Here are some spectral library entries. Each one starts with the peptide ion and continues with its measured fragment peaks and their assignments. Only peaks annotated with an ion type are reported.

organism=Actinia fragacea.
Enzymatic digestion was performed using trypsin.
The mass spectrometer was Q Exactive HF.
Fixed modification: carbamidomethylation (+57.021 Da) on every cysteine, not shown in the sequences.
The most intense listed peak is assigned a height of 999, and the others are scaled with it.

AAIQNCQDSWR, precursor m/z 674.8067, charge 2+
<pre>
101.07|252 (Imm-Q)
115.09|144 (a2)
143.08|323 (b2)
175.12|397 (y1)
242.15|259 (internal IQ)
243.11|174 (internal QN)
256.16|251 (b3)
448.23|335 (y3)
538.22|302 (y8-H2O 2+)
563.26|182 (y4)
691.31|287 (y5)
851.34|360 (y6)
965.38|999 (y7)
1076.42|361 (y8-NH3)
1093.44|677 (y8)
1206.52|142 (y9)
</pre>
Assignment confidence: 99%

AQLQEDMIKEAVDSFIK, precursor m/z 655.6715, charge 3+
<pre>
101.07|185 (Imm-Q)
102.06|144 (Imm-E)
104.05|141 (Imm-M)
120.08|741 (Imm-F)
129.10|464 (y1-H2O)
147.11|371 (y1)
183.08|612 (b2-NH3)
200.10|999 (b2)
235.11|132 (internal SF)
242.15|248 (internal QL)
258.14|134 (internal KE)
260.20|145 (y2)
286.14|105 (internal AVD)
313.19|144 (b3)
494.29|257 (y4)
698.36|115 (y12 2+)
698.86|143 (y12 2+ 13C)
779.42|197 (y7)
817.90|153 (y14-H2O 2+)
818.40|298 (y14-NH3 2+)
826.91|208 (y14 2+)
883.45|499 (y15 2+)
908.47|197 (y8)
938.97|145 (y16-NH3 2+)
1036.56|278 (y9)
1149.64|121 (y10)
</pre>
Assignment confidence: 99%

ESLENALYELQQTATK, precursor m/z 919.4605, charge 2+
<pre>
102.05|89 (a1)
147.11|95 (y1)
199.07|193 (b2-H2O)
217.08|137 (b2)
243.13|153 (internal LE)
244.09|88 (internal EN)
248.16|101 (y2)
312.15|268 (b3-H2O)
315.13|83 (internal ENA)
319.20|105 (y3)
330.16|98 (b3)
420.24|224 (y4)
428.21|66 (internal LENA)
441.19|62 (b4-H2O)
548.30|174 (y5)
556.22|152 (b5-NH3)
626.27|443 (b6-H2O)
627.26|160 (b6-NH3)
644.29|144 (b6)
659.33|97 (y6-NH3)
676.36|206 (y6)
789.44|301 (y7)
1063.53|62 (y9-H2O)
1064.53|84 (y9-NH3)
1081.55|999 (y9)
1194.63|651 (y10)
1265.67|303 (y11)
1379.71|321 (y12)
1508.75|177 (y13)
</pre>
Assignment confidence: 99%